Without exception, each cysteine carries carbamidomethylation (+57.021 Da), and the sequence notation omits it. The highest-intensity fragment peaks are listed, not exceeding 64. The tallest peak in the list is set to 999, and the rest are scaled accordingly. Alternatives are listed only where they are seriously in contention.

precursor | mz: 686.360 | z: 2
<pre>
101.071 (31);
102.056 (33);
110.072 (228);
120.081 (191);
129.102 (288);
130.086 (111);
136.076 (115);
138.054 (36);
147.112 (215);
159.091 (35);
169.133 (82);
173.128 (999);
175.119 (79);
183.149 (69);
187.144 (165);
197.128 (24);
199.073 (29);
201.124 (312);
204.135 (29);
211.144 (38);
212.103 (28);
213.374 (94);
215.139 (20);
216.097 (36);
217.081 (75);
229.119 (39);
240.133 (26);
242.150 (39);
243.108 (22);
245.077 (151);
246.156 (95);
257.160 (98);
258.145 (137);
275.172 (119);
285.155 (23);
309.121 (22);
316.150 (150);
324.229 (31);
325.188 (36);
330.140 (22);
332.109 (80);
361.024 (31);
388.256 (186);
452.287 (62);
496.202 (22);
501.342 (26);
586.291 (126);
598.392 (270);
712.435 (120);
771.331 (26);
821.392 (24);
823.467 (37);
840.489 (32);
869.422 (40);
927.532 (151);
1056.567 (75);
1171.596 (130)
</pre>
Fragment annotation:
101.071,imm. Q
102.056,imm. E
129.102,y1-H2O
130.086,y1-NH3
147.112,y1
173.128,a2
183.149,internal PI-CO
199.073,internal ES-H2O
201.124,b2
211.144,internal PI
212.103,internal NP
216.097,internal SQ
217.081,internal ES
229.119,internal LD
242.150,internal LQ
243.108,internal QN
245.077,internal DE
257.160,y2-H2O
258.145,y2-NH3
275.172,y2
316.150,b3
324.229,internal PIL
325.188,internal NPI
330.140,internal SQN
332.109,internal DES
388.256,y3
452.287,internal PILQ
501.342,y4
598.392,y5
712.435,y6
823.467,y7-NH3
840.489,y7
927.532,y8
1056.567,y9
1171.596,y10
Best match: SLDESQNPILQK
Estimated confidence: high
Modified residues: none; Theoretical neutral mass: 1370.7042 Da; Bond coverage: 10 of 11; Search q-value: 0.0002; Observed mass: 1370.705 Da

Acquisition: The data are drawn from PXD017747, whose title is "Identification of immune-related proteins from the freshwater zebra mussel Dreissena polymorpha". Sample from Dreissena polymorpha. Proteins were proteolysed with trypsin. Data were collected on Q Exactive HF.